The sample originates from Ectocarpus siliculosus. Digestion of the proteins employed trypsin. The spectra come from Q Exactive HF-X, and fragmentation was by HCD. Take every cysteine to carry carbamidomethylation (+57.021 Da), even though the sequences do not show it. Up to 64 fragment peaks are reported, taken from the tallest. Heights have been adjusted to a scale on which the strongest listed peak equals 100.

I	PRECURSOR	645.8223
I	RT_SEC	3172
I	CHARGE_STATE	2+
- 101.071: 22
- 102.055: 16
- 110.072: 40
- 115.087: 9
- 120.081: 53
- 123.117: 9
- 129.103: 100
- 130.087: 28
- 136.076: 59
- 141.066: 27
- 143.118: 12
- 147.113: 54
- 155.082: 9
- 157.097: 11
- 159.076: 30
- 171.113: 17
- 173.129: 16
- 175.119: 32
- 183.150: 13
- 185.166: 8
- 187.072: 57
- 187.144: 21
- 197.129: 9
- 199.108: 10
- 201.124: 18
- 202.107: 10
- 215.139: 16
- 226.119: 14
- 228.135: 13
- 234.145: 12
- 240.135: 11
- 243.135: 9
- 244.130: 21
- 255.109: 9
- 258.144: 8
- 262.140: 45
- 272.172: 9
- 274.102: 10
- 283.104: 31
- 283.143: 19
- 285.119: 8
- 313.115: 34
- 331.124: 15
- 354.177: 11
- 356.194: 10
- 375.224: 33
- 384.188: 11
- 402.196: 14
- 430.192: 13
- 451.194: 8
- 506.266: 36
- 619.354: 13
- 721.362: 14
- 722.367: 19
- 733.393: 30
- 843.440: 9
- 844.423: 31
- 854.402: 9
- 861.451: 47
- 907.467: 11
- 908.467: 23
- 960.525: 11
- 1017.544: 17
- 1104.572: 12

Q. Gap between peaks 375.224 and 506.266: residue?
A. The two peaks differ by 131.042; this matches methionine (M), residue mass 131.040.

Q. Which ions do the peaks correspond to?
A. 147.11 [y1], 262.14 [y2], 375.22 [y3], 506.27 [y4], 619.35 [y5], 733.39 [y6], 861.45 [y7], 960.53 [y8], 1017.54 [y9], 1104.57 [y10], 187.07 [b2], 274.10 [b3], 331.12 [b4], 430.19 [b5], 129.10 [y1-H2O], 130.09 [y1-NH3], 244.13 [y2-H2O], 843.44 [y7-H2O], 844.42 [y7-NH3], 313.12 [b4-H2O], 159.08 [a2], 402.20 [a5], 157.10 [internal GV], 228.14 [internal VQ], 356.19 [internal QNL], 101.07 [imm(Q)]

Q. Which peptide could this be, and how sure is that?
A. ADSGVQNLMLDK (prob. 0.99)

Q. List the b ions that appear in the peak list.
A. b2, b3, b4 and b5.

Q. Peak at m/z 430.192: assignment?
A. What appears at m/z 430.192 is b5, namely the first 5 residues (ADSGV), charge 1+.